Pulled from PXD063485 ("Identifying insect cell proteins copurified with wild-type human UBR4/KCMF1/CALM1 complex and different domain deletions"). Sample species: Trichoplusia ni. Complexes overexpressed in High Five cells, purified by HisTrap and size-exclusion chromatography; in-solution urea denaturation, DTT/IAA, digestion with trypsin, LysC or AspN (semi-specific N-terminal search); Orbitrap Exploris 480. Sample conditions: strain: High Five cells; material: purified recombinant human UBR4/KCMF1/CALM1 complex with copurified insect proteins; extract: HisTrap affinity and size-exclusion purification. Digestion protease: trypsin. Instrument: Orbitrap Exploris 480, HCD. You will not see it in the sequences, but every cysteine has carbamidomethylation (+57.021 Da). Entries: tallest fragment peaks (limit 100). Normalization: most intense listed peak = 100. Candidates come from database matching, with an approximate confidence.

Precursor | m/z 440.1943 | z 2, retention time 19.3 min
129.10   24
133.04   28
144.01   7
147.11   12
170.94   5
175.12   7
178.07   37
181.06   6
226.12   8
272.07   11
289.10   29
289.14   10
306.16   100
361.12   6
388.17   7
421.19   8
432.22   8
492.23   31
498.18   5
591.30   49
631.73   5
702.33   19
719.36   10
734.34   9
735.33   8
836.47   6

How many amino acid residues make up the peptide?
Length: 7 residues.

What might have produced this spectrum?
CQVADMR
Certainty: firm, 99%

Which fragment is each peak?
| m/z | ion |
|---|---|
| 175.12 | y1 |
| 306.16 | y2 |
| 421.19 | y3 |
| 492.23 | y4 |
| 591.30 | y5 |
| 719.36 | y6 |
| 289.10 | b2 |
| 388.17 | b3 |
| 289.14 | y2-NH3 |
| 702.33 | y6-NH3 |
| 272.07 | b2-NH3 |
| 133.04 | a1 |

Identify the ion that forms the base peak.
Peak at m/z 306.16, assigned y2: the last 2 residues (MR), charge 1+.

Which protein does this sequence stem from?
ubiquitinyl hydrolase 1 (LOC113498786, A0A7E5W283), residues 1887 to 1893.

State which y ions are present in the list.
y1, y2, y3, y4, y5 and y6.